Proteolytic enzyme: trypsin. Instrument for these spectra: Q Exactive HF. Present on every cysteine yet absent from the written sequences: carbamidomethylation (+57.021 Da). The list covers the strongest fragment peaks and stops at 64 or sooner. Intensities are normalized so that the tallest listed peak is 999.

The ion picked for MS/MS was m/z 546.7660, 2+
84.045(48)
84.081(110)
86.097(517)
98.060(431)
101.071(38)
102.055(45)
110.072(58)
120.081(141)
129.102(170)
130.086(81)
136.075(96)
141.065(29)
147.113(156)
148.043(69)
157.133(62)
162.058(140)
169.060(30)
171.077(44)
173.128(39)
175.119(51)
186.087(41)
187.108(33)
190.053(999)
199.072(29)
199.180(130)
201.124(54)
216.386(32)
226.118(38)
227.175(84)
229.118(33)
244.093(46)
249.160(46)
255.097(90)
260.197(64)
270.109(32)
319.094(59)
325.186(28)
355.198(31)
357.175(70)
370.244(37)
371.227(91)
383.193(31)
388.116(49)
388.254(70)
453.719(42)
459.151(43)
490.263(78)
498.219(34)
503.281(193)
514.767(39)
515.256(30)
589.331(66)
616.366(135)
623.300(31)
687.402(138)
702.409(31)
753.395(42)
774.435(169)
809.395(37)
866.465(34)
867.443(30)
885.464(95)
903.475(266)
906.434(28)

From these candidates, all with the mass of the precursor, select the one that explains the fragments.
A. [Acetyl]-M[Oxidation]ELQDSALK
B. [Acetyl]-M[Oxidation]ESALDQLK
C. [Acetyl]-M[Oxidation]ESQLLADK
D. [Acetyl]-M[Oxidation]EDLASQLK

Selected: B, [Acetyl]-M[Oxidation]ESALDQLK.

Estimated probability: 0.90
Matched peaks:
* 84.05 = imm(E-H2O)
* 84.08 = imm(K-NH3)
* 86.10 = imm(L/I)
* 101.07 = imm(Q)
* 102.06 = imm(E)
* 129.10 = y_1-H2O
* 130.09 = y_1-NH3
* 147.11 = y_1
* 162.06 = a_1
* 190.05 = b_1
* 201.12 = int. LD-CO
* 229.12 = int. LD
* 244.09 = int. DQ
* 255.10 = b_2-CH4SO
* 260.20 = y_2
* 319.09 = b_2
* 357.18 = int. LDQ
* 370.24 = y_3-H2O
* 371.23 = y_3-NH3
* 388.12 = b_3-H2O
* 388.25 = y_3
* 459.15 = b_4-H2O
* 503.28 = y_4
* 514.77 = p-CH4SO²⁺
* 616.37 = y_5
* 687.40 = y_6
* 774.44 = y_7
* 885.46 = y_8-H2O
* 903.48 = y_8